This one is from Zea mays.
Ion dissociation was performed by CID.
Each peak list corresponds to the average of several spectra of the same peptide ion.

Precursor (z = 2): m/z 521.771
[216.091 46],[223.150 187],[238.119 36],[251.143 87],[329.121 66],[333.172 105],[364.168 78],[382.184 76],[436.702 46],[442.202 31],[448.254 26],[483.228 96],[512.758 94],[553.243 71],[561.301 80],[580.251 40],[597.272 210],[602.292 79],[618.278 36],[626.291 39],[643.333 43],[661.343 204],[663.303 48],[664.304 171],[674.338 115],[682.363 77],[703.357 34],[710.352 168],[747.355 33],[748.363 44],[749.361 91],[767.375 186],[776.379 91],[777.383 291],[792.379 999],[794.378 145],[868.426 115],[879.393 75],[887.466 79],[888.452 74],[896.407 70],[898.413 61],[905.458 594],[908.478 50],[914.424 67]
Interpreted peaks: y3 +GEK at 333.172, y6 +TNL at 661.343, y7 +M at 792.379, y8 +L at 905.458, b2 +HL at 251.143, b3 +M at 382.184, b4 +T at 483.228, b5 +N at 597.272, b6 +L at 710.352, b7 +G at 767.375, b8 +E at 896.407, y6-18 at 643.333, y8-18 at 887.466, b3-18 at 364.168, b5-17 at 580.251, b7-18 at 749.361, b8-17 at 879.393, a2 at 223.150, a6 at 682.363, a8 at 868.426, prec-18^2 at 512.758, internal TN at 216.091
Suggested sequence: HLMTNLGEK
Confidence in the match: 0.99
PTMs: none
Chemical formula: C44H75N13O14S